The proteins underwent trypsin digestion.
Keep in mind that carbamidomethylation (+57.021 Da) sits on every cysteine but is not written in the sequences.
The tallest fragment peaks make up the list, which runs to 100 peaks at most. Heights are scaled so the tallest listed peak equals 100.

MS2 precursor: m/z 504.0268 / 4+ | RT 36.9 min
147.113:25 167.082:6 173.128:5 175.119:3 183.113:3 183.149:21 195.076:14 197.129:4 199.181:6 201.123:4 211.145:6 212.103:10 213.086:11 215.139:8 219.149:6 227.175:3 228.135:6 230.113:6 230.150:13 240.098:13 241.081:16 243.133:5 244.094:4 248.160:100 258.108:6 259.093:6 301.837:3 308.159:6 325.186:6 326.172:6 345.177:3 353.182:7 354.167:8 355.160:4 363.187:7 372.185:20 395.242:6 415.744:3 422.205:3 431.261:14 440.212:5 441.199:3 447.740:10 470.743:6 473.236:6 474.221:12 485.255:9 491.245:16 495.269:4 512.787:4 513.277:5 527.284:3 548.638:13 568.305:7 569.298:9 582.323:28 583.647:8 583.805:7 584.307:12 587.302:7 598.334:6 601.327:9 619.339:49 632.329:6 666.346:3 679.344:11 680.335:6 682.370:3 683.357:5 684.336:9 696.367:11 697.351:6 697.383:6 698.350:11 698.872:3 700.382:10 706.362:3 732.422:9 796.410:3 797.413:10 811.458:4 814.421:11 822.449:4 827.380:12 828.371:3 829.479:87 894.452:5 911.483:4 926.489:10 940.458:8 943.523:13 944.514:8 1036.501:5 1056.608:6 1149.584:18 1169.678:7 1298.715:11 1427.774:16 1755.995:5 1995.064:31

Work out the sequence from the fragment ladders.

Neutral precursor mass: 2012.078 Da, from m/z 504.0268 at charge 4+.

y ladder from the C-terminus, baseline water + proton = 19.018:
y1 147.113: +128.095 = K
y2 248.160: +101.047 = T
y3 363.187: +115.027 = D
y4 491.245: +128.058 = Q
y5 619.339: +128.094 = K
y6 732.422: +113.083 = L/I
y7 829.479: +97.057 = P
y8 943.523: +114.044 = N
y9 1056.608: +113.085 = L/I
y10 1169.678: +113.070 = L/I
y11 1298.715: +129.037 = E
y12 1427.774: +129.059 = E
y? 1755.995: +328.221 = residues not identified by this step
End of the y ladder to MH+: 257.09 = tentatively C(+57.02) + P, or E + Q, order unknown

These singly charged ions give only part of the sequence: [257.09 Da][328.221 Da]EELLNPLKQDTK. Read L as L or I.

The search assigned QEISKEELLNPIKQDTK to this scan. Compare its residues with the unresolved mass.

257.09 Da is QE, whose residues add up to 257.101.
328.221 Da is ISK, whose residues add up to 328.211.
Its calculated mass is 2012.079 Da, and the precursor gives 2012.078.

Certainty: almost certain
Fragment matches: 147.113 -> y1 | 173.128 -> int. IS-CO | 183.113 -> int. IS-H2O | 183.149 -> int. PI-CO | 199.181 -> int. LL-CO | 201.123 -> int. IS | 211.145 -> int. PI | 212.103 -> int. NP | 215.139 -> int. EI-CO | 227.175 -> int. LL | 228.135 -> int. LN | 230.113 -> a2 | 230.150 -> y2-H2O | 240.098 -> b2-H2O | 241.081 -> b2-NH3 | 243.133 -> int. EI | 244.094 -> int. QD | 248.160 -> y2 | 258.108 -> b2 | 259.093 -> int. EE | 325.186 -> int. LNP | 345.177 -> y3-H2O | 353.182 -> b3-H2O | 354.167 -> b3-NH3 | 363.187 -> y3 | 372.185 -> int. KQD | 440.212 -> b4-H2O | 441.199 -> b4-NH3 | 473.236 -> y4-H2O | 474.221 -> y4-NH3 | 491.245 -> y4 | 527.284 -> b9-NH3²⁺ | 568.305 -> b5-H2O | 569.298 -> b5-NH3 | 582.323 -> int. PIKQD | 583.805 -> b10-H2O²⁺ | 601.327 -> y5-H2O | 619.339 -> y5 | 632.329 -> b11-H2O²⁺ | 697.351 -> b6-H2O | 732.422 -> y6 | 811.458 -> y7-H2O | 827.380 -> b7-NH3 | 829.479 -> y7 | 926.489 -> y8-NH3 | 940.458 -> b8-NH3 | 943.523 -> y8 | 1056.608 -> y9 | 1169.678 -> y10 | 1298.715 -> y11 | 1427.774 -> y12 | 1755.995 -> y15